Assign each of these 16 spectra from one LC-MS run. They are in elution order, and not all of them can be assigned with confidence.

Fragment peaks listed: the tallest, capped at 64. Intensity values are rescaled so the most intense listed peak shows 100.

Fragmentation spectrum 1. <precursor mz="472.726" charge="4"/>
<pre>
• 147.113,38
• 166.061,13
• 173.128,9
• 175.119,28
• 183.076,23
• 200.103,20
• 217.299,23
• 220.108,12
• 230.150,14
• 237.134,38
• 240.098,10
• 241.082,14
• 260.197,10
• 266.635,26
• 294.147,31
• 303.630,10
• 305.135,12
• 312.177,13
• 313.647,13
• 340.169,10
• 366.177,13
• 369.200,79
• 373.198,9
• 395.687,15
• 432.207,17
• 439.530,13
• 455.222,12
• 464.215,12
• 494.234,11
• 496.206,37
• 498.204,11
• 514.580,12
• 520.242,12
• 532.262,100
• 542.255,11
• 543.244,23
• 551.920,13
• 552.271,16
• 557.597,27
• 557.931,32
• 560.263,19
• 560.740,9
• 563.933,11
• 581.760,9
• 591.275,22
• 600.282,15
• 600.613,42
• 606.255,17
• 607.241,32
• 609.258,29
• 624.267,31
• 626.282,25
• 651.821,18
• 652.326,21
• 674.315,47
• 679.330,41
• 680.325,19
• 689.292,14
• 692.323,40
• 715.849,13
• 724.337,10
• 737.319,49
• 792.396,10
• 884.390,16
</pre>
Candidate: AQEEQAQREHEEYLK [0.90]
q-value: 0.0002
Protein match: DDRGK domain-containing protein 1 (DDRGK1, Q1LZB0)
Fragment annotation: y1 147.113, b2-NH3 183.076, b2 200.103, y2 260.197, y8^2+ 552.271, y10^2+ 651.821, y10^2+ M+1 652.326, y11^2+ 715.849
Likely co-fragmented peptide: VHEQDQFYGHR, 3+, precursor 472.55. Ions: y1 175.119, b2 237.134, y2 312.177, b3 366.177, y3 369.200, b4 494.234, y4 532.262, b5 609.258, y5 679.330, b6 737.319, b7 884.390

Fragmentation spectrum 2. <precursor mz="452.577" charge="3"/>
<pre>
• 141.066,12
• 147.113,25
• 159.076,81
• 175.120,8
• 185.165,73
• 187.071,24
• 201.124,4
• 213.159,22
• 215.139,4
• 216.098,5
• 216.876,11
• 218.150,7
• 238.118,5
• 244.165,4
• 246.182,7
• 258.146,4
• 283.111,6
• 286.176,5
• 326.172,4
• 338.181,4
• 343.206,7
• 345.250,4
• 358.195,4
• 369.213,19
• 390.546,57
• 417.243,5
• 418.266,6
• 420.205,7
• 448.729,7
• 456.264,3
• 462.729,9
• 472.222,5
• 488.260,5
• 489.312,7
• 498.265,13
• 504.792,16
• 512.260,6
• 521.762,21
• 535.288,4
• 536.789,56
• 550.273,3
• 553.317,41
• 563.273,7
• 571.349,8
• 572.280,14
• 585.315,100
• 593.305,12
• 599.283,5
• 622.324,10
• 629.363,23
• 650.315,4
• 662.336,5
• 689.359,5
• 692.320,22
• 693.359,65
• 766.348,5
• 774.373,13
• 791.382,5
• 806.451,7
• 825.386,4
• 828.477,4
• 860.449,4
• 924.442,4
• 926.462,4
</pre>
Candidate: LVTPEEERSPAK [0.90]
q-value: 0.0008
Protein match: TP53-binding protein 1 (TP53BP1, E1BDS6)
Fragment annotation: y1 147.113, a2 185.165, y2-NH3 201.124, b2 213.159, y2 218.150, b9-H2O^2+ 512.260, y9^2+ 521.762, y10^2+ 572.280

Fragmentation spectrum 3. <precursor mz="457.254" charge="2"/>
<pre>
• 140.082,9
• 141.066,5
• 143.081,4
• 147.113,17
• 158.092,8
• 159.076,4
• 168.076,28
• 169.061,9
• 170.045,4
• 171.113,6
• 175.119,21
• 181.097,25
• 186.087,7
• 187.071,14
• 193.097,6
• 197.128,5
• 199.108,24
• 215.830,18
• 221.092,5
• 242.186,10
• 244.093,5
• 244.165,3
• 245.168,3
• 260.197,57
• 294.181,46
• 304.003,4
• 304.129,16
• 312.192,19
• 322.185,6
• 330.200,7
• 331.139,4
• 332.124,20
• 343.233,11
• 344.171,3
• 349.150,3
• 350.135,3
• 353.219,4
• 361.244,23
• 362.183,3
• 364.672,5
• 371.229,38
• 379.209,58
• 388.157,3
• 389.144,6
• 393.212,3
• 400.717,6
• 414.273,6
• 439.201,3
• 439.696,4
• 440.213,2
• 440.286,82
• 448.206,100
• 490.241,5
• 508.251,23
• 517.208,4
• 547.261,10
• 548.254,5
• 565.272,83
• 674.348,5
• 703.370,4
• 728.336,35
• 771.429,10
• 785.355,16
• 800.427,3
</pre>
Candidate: AADAEPVLK [0.50] / anything else [0.50]
Fragment annotation: b2 143.081, y1 147.113, y2-H2O 242.186, y2 260.197, y7 771.429

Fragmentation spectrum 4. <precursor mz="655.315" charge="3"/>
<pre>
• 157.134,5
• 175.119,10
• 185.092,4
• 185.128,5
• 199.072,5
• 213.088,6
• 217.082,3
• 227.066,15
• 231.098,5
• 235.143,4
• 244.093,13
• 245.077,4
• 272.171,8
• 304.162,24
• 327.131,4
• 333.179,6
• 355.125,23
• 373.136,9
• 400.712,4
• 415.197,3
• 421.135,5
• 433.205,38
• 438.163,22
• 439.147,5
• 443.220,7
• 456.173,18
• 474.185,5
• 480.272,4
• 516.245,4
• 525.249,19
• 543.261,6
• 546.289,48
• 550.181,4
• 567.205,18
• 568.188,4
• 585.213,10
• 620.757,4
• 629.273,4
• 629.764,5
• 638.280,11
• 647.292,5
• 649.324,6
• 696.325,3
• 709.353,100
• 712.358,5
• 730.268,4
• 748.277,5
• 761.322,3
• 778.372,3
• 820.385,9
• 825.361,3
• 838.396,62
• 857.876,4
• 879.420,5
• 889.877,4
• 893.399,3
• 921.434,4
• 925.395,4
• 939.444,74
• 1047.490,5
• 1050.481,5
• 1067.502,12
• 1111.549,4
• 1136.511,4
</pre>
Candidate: RVSHQGYGAETEFTEPR [0.99]
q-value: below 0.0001
Protein match: LDL receptor related protein associated protein 1 (LRPAP1, A0A3Q1MD85)
Fragment annotation: y1 175.119, y2 272.171, b6^2+ 333.179, b8^2+ 443.220, b4 480.272, b10^2+ 543.261, y5 649.324, y6 778.372, y7 879.420, b9-NH3 939.444, b10-H2O 1067.502, y10 1136.511
Likely co-fragmented peptide: EDQTEYLEER, 2+, precursor 656.29. Ions: b2 245.077, y2 304.162, b3 373.136, y3 433.205, b4 474.185, y4 546.289, y5 709.353, y6 838.396

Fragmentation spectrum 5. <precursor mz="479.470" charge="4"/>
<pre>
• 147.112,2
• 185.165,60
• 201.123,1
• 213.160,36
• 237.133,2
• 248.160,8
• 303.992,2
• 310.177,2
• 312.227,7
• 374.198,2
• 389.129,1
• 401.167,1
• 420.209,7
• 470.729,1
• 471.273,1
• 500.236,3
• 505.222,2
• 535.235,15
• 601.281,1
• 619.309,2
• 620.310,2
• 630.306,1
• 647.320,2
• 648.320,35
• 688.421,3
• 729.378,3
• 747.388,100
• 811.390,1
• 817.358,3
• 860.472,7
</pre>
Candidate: VHYTTPDFHPEGAGAC[+57.0215]R [0.60] / anything else [0.40]
Fragment annotation: b2 237.133, y8 817.358

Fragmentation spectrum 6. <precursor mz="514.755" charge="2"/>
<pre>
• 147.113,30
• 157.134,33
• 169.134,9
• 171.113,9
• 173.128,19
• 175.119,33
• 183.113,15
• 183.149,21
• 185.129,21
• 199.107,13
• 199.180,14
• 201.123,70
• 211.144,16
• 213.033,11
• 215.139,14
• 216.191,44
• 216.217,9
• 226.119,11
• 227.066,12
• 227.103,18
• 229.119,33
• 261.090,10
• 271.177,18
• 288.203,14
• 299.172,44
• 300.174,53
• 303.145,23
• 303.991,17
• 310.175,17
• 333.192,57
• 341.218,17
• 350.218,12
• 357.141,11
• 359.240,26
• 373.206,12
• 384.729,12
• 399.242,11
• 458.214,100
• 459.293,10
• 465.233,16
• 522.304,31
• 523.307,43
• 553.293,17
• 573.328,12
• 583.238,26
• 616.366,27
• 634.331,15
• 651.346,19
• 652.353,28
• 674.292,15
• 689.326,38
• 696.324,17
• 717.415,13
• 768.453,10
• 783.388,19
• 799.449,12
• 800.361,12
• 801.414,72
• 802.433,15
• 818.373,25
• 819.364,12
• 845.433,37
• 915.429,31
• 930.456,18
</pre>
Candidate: IPEGPSDWK [0.99]
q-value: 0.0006
Protein match: Secretory phospholipase A2 receptor (PLA2R1, P49259)
Fragment annotation: y1 147.113, a2 183.149, b2 211.144, y2 333.192, int GPSD 357.141, y8^2+ 458.214, int PEGPSD 583.238, y6 689.326, b7 696.324, y7-H2O 800.361, y7 818.373, y8 915.429

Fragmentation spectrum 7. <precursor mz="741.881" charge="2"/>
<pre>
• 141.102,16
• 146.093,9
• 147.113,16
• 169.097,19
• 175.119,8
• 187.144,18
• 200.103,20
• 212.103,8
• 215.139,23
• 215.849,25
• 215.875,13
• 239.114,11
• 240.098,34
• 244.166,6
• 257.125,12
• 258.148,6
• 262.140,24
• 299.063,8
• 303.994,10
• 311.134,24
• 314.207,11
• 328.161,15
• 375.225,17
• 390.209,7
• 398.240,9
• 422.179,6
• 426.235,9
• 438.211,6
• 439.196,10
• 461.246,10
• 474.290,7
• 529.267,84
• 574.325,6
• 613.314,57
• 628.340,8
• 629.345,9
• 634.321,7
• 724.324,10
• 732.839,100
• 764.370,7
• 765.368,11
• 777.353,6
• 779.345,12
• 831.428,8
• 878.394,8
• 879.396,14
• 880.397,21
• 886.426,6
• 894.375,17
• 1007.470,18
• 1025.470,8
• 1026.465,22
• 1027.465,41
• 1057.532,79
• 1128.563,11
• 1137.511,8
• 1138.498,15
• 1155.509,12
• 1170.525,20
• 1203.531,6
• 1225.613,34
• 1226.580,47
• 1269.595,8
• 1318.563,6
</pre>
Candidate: SGLPAPEEQLASQR [0.99]
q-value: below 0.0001
Protein match: Endoplasmic reticulum transmembrane helix translocase (ATP13A1, F1MYA8)
Fragment annotation: y1 175.119, b3 258.148, y3 390.209, a5 398.240, b5 426.235, y4 461.246, y9^2+ 529.267, y5 574.325, y11^2+ 613.314, b7-H2O 634.321, y7 831.428, y9 1057.532, y10 1128.563, y11 1225.613
Likely co-fragmented peptide: TIVYLDGTAQSC[+57.0215]R, 2+, precursor 742.37. Ions: b2 215.139, b3 314.207, y3 422.179, y7 779.345, y8 894.375, y10 1170.525, y11 1269.595

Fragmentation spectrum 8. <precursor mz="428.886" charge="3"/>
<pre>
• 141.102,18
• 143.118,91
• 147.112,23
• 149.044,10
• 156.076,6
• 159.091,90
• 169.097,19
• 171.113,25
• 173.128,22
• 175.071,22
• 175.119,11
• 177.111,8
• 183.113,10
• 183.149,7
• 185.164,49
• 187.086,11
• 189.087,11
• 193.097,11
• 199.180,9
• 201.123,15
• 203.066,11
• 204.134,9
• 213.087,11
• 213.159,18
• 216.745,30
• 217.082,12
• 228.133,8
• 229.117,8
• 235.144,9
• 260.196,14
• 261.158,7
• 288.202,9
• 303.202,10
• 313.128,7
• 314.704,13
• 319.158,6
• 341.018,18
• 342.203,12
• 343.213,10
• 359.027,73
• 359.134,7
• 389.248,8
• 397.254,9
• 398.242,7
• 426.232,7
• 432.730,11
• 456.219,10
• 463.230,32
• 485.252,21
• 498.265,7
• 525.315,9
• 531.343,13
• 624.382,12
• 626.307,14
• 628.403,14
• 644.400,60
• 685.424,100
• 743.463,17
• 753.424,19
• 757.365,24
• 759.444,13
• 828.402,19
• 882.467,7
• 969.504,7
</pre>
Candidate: DSLSEEVQHLK [0.90]
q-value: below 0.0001
Protein match: Golgin B1 (GOLGB1, A0AAA9SMB5)
Fragment annotation: y1 147.112, a2 175.071, b2 203.066, y2 260.196, y3 397.254, y7-H2O^2+ 432.730, y8^2+ 485.252, y4 525.315, y5 624.382, y6 753.424, y7 882.467, y8 969.504
Likely co-fragmented peptide: IVEVLVGK, 2+, precursor 428.78. Ions: y2 204.134, b2 213.159, y3 303.202, b3 342.203, y6 644.400, y7 743.463

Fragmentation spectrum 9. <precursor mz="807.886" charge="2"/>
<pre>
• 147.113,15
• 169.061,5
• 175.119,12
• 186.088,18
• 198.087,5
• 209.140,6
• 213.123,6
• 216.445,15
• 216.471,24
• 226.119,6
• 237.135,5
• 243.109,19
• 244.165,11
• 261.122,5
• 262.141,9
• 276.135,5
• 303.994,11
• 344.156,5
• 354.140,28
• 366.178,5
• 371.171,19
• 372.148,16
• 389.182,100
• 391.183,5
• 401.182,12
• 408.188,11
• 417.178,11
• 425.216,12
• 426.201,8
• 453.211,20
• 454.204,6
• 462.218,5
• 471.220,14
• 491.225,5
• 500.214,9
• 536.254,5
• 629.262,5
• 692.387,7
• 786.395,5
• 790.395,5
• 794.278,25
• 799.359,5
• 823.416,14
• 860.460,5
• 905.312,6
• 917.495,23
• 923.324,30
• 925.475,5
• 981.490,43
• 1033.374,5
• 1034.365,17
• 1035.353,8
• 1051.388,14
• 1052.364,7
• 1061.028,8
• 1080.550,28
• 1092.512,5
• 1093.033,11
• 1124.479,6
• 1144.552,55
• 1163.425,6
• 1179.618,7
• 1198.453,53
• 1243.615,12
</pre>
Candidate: EGGQVYGTMSGM[+15.9949]LIR [0.75] / EGGQVYGTM[+15.9949]SGMLIR [0.15]
Too few site-determining ions to place the modification firmly.
Protein match: Proteasome subunit beta type-9 (PSMB9, Q3SZC2)
Fragment annotation for the first candidate: b2-H2O 169.061, y1 175.119, int GGQ 243.109, a4 344.156, b4-H2O 354.140, b4 372.148, b5-H2O 453.211, b5 471.220, p-NH3^2+ 799.359, y7 823.416, y8-CH4SO 860.460, y9 981.490, y10-CH4SO 1080.550, y10 1144.552, y11-CH4SO 1179.618, y11 1243.615

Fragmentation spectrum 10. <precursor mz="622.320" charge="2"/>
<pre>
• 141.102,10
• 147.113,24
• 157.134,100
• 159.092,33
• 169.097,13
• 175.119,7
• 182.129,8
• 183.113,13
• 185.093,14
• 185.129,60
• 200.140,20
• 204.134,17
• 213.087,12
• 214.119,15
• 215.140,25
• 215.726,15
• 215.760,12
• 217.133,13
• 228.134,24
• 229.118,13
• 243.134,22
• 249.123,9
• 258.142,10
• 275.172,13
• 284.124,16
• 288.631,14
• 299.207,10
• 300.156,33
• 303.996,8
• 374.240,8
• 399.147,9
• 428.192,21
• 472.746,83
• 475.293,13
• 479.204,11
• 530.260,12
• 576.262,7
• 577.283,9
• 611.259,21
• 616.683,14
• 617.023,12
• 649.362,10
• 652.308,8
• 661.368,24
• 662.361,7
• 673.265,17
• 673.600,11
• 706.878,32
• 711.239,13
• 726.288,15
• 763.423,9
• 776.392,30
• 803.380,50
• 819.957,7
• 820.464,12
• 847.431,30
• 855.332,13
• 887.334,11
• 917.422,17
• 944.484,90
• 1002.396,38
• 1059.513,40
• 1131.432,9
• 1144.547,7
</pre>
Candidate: ALDPADWTVQK [0.99]
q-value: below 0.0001
Fragment annotation: int PA-CO 141.102, y1 147.113, a2 157.134, imm(W) 159.092, int PA 169.097, int DP-CO 185.093, b2 185.129, int VQ-CO 200.140, int DP 213.087, int VQ 228.134, int LD 229.118, y2-NH3 258.142, y2 275.172, int DPA 284.124, b3 300.156, y3 374.240, y8^2+ 472.746, y4 475.293, y9^2+ 530.260, y5 661.368, y6 776.392, y7 847.431, y8 944.484, y9 1059.513

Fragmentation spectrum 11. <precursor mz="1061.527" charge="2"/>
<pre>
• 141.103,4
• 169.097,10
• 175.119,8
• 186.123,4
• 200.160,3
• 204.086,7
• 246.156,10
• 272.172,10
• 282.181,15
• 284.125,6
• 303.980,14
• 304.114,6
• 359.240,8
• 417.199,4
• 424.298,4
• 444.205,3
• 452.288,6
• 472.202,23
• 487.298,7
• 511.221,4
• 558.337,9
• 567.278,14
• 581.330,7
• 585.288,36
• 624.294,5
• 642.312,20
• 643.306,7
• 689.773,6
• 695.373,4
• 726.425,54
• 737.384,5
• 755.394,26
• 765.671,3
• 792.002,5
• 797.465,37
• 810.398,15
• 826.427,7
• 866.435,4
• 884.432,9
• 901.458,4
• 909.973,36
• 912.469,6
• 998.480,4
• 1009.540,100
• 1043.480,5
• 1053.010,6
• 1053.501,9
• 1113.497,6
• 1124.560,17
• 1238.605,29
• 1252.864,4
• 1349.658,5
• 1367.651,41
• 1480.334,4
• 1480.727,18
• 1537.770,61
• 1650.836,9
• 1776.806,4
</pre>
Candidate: TSDPALGLENDPDAPAAQLAR [0.99]
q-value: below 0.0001
Protein match: Proprotein convertase subtilisin/kexin type 1 inhibitor (PCSK1N, F6Q794)
Fragment annotation: int PA-CO 141.103, int PA 169.097, y1 175.119, y2 246.156, int PAL 282.181, int DPA 284.125, b3 304.114, y3 359.240, a5 444.205, int PALGL 452.288, b5 472.202, y4 487.298, y5 558.337, b6-H2O 567.278, int PALGLE 581.330, b6 585.288, b7-H2O 624.294, b7 642.312, y7 726.425, b8-H2O 737.384, b8 755.394, y8 797.465, b9-H2O 866.435, b9 884.432, y18-NH3^2+ 901.458, y18^2+ 909.973, b10 998.480, y10 1009.540, p-NH3^2+ 1053.010, b11 1113.497, y11 1124.560, y12 1238.605, y13-H2O 1349.658, y13 1367.651, y14 1480.727, y15 1537.770, y16 1650.836

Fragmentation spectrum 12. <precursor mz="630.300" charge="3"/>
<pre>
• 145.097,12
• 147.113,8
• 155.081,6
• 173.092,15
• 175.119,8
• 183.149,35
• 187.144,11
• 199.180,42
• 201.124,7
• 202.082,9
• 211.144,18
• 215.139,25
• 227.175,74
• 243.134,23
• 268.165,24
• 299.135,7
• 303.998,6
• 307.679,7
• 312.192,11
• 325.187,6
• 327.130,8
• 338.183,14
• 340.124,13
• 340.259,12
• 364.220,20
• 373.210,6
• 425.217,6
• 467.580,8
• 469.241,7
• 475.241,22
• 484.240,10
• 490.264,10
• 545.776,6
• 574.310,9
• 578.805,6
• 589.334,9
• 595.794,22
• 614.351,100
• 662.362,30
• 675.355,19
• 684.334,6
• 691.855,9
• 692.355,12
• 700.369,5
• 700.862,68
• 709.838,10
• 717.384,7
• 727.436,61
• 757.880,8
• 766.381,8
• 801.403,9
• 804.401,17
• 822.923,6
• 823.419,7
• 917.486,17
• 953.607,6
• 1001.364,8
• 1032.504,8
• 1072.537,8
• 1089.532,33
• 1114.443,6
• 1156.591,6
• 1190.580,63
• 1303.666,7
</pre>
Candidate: EGGGGISC[+57.0215]VLQDGHVFEK [0.85] / SGMSHEEDQLIPNLYR [0.05]
The fragments do not clearly separate these candidates.
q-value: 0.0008
Protein match: Oxygen-dependent coproporphyrinogen-III oxidase, mitochondrial (CPOX, E1BKY9)
Fragment annotation for the first candidate: y1 147.113, b5-H2O 340.124, y12^2+ 709.838, y13-NH3^2+ 757.880, y13^2+ 766.381, y9 1072.537

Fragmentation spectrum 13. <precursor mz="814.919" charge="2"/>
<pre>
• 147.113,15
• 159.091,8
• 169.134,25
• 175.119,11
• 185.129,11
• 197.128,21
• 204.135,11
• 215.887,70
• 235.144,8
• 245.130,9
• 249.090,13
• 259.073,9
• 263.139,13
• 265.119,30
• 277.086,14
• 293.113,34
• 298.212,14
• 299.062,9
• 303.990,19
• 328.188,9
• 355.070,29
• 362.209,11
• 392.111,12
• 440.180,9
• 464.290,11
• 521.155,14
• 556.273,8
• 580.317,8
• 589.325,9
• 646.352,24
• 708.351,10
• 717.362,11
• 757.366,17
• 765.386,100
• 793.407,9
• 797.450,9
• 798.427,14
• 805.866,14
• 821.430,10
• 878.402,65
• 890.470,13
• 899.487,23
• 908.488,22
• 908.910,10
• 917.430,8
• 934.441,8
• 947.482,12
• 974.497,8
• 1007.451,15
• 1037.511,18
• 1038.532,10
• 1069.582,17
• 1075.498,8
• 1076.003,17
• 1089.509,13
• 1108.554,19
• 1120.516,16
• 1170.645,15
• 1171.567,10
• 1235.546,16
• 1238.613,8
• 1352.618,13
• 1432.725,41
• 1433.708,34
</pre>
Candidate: VPPFVDLNVNTNDGK [0.90]
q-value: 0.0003
Fragment annotation: y1 147.113, a2 169.134, b2 197.128, y2 204.135, int VDL 328.188, y13-NH3^2+ 708.351, y14^2+ 765.386, y9 974.497, y10 1089.509, y11-NH3 1171.567, y13 1432.725
Likely co-fragmented peptide: M[+15.9949]EDEAESLEDLGFK, 2+, precursor 814.85. Ions: b2 277.086, b3 392.111, y4 464.290, b4 521.155, y9 1037.511, y10 1108.554, y12 1352.618

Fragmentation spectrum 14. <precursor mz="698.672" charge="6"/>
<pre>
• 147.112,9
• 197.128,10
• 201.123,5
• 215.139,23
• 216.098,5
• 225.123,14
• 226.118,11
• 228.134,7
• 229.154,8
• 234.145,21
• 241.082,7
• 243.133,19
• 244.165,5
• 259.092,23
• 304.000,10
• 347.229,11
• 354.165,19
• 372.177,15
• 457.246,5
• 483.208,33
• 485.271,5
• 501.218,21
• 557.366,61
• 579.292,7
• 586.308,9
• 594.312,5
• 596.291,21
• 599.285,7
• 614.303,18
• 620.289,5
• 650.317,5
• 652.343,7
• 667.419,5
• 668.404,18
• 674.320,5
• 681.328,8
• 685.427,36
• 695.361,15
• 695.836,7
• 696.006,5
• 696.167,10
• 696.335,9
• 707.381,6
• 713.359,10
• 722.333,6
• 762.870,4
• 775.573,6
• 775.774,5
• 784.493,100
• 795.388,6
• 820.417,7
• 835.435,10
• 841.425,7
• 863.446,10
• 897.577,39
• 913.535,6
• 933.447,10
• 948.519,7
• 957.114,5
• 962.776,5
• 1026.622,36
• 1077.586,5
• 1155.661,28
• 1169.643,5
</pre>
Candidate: NTVHDQEHIMEHLEGVINKPEAEM[+15.9949]SPQELQLHYFK [0.60] / NTVHDQEHIM[+15.9949]EHLEGVINKPEAEMSPQELQLHYFK [0.25]
Too few site-determining ions to place the modification firmly.
Fragment annotation for the first candidate: y1 147.112, b2 216.098, y3 457.246, y4 594.312, y11^2+ 695.361, p-NH3^6+ 695.836, p-NH3^6+ M+1 696.006, p-NH3^6+ M+2 696.167, p-NH3^6+ M+3 696.335, y5 707.381, y6 835.435, b22^3+ 841.425, y15^2+ 933.447, y7 948.519, y8 1077.586

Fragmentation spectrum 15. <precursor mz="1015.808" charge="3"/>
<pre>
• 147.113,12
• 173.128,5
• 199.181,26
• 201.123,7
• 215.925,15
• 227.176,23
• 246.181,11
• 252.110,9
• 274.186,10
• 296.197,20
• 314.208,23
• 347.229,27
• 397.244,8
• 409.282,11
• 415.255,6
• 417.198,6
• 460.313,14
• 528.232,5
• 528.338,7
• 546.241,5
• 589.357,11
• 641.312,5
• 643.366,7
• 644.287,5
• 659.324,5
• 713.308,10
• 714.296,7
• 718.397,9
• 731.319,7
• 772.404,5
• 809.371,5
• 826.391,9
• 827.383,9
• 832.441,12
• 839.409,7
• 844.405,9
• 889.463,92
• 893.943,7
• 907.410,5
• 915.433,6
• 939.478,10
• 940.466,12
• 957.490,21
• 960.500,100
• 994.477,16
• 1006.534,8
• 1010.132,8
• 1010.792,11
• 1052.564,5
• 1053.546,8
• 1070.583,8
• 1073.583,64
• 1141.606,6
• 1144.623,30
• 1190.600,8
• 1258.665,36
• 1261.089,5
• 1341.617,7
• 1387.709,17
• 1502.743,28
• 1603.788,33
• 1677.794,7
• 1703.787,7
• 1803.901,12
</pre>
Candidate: HNLC[+57.0215]GETEEEMIRVDILENQVM[+15.9949]DVR [0.45] / HNLC[+57.0215]GETEEEM[+15.9949]IRVDILENQVMDVR [0.15] / anything else [0.40]
Too few site-determining ions to place the modification firmly.
Fragment annotation for the first candidate: b2 252.110, y2 274.186, b15^2+ 907.410, p-CH4SO^3+ 994.477, p-NH3^3+ 1010.132, y21^2+ 1261.089
Likely co-fragmented peptide: LISLTDENALAGNEELTVK, 2+, precursor 1015.54. Ions: y1 147.113, b2 227.176, y2 246.181, b3 314.208, y3 347.229, y4 460.313, b5 528.338, y5 589.357, b6 643.366, y6 718.397, b7 772.404, y7 832.441, y8 889.463, b9 957.490, y9 960.500, y10 1073.583, b11 1141.606, y11 1144.623, y12 1258.665, y13 1387.709, y14 1502.743, y15 1603.788, y17 1803.901

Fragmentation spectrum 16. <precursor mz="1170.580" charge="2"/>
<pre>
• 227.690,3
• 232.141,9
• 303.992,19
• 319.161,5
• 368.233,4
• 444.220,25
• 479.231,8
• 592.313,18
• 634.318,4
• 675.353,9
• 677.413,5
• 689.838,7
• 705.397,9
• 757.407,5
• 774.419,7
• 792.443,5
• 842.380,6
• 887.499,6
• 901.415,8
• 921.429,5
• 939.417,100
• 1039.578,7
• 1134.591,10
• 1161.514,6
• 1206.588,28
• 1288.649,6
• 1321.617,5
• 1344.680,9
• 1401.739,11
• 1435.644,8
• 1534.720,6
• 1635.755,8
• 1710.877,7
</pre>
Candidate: IPAYFITVNDPAVPPGEDPDGR [0.90]
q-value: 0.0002
Protein match: Valine--tRNA ligase (VARS1, E1BLV6)
Fragment annotation: y2 232.141, y4 444.220, int PAYF 479.231, b5 592.313, b6 705.397, b8-H2O 887.499, y9 939.417, b10 1134.591, y12 1206.588, y13 1321.617, b13 1401.739, y14 1435.644, y15 1534.720, y16 1635.755

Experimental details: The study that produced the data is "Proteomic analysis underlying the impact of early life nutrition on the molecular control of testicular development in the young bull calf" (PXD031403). Organism of origin: Bos taurus. Proteins were proteolysed with trypsin. Mass spectrometer Q Exactive, fragmentation HCD.